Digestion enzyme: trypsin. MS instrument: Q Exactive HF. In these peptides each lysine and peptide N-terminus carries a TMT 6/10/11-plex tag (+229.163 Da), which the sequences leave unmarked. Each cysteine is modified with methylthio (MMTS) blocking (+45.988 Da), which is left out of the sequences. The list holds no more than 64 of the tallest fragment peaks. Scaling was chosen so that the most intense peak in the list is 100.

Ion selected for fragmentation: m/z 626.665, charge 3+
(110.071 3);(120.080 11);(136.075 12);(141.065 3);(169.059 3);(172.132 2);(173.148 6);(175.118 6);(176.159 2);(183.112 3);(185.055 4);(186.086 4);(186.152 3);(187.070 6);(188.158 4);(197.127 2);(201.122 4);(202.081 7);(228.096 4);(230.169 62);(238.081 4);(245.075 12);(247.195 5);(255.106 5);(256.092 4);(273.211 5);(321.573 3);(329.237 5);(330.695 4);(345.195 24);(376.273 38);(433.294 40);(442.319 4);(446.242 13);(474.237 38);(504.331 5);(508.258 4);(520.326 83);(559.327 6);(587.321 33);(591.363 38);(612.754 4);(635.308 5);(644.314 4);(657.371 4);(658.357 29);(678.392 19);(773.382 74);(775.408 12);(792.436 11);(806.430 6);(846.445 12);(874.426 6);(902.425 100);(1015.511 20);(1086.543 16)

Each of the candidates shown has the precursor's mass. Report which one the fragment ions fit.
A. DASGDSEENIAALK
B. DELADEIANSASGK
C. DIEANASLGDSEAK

DELADEIANSASGK, option B. A count of matched b and y ions gives 2 for A, 14 for B and 4 for C.

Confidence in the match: 99%
Annotation:
ion	m/z
int. AN	186.086
int. AD	187.070
int. NS	202.081
whole tag	230.169
int. DE	245.075
y5-H2O²⁺	330.695
b1	345.195
y1	376.273
y2	433.294
a2	446.242
b2	474.237
y3	520.326
a3	559.327
b3	587.321
y4	591.363
b4	658.357
y5	678.392
b5	773.382
y6-NH3	775.408
y6	792.436
y7-NH3	846.445
a6	874.426
b6	902.425
b7	1015.511
b8	1086.543